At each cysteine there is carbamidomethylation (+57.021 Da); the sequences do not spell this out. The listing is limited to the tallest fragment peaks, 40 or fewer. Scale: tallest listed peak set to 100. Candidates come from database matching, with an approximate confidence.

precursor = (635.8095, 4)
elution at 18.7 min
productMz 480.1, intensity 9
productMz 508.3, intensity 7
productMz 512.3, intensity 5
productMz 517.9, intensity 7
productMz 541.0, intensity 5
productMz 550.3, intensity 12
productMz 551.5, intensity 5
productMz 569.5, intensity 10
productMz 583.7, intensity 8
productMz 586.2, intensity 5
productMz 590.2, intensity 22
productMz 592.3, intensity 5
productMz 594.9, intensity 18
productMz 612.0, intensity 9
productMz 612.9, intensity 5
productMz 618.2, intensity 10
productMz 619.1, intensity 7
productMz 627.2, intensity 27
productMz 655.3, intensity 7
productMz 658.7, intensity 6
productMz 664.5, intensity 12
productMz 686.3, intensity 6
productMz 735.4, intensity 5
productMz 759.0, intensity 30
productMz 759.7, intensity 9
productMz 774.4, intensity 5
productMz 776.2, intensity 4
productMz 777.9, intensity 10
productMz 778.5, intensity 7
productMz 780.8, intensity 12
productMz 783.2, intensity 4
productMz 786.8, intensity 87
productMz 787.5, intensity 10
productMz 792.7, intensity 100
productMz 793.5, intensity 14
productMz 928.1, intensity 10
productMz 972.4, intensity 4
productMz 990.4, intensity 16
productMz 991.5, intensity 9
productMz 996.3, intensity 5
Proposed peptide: TRQNGEAVKTHTNISESHPN[+0.9840]ATF
Match probability: 85%
Molecular formula: C106H166N34O39; Protein: Immunoglobulin heavy constant mu (IGHM, P01871); Species: Homo sapiens; Neutral mass: 2539.209 Da
Matched peaks: 480.1 b13+++ or y13-H2O+++; 550.3 y5; 612.0 b11++; 664.5 b18+++; 686.3 b6; 759.0 b21+++; 774.4 y7; 792.7 b22+++; 972.4 y9-H2O; 990.4 y9; 991.5 y9 M+1; 996.3 b18++

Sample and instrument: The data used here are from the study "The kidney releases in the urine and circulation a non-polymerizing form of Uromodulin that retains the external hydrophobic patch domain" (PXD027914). Sample: Homo sapiens. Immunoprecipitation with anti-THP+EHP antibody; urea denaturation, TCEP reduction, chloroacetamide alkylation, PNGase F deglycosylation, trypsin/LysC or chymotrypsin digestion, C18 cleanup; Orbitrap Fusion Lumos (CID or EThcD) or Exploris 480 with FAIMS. Sample details: method: Orbitrap Fusion Lumos, chymotrypsin digest, CID. Protease: chymotrypsin. Acquired with CID fragmentation. Fragments were measured at unit resolution, so match them within 0.5 m/z.